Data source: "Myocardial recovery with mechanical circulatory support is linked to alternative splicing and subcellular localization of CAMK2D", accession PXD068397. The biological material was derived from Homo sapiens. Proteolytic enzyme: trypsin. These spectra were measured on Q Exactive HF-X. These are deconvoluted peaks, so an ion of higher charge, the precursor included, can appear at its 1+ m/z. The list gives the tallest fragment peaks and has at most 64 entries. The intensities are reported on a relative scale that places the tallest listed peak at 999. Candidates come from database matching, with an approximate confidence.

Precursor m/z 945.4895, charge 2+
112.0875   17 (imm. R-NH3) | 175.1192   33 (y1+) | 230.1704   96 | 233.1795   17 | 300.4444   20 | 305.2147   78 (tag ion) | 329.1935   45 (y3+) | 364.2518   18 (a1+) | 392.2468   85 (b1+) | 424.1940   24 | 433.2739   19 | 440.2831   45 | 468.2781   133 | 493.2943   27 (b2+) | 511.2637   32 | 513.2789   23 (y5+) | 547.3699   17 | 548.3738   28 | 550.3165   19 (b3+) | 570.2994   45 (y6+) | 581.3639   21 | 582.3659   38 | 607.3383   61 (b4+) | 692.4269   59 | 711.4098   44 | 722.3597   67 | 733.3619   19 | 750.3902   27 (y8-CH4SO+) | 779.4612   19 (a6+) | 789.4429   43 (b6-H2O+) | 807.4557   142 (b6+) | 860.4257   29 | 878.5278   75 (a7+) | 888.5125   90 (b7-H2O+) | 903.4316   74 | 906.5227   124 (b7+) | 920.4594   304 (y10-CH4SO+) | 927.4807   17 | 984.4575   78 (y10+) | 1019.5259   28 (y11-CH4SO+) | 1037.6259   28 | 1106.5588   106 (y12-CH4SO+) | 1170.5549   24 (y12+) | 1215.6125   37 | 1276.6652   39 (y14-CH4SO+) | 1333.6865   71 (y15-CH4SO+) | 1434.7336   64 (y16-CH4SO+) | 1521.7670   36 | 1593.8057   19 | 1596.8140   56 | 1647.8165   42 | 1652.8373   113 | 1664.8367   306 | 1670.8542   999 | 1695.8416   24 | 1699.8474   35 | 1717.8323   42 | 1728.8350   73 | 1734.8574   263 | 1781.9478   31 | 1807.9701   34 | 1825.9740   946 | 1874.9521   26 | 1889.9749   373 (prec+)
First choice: [TMTpro]-STGGISVP[Oxidation]GPM[Oxidation]GPSGPR (very low, 30%) / [TMTpro]-STGGISVP[Oxidation]GP[Oxidation]MGPSGPR (very low, 5%)
These differ only in where the modification sits.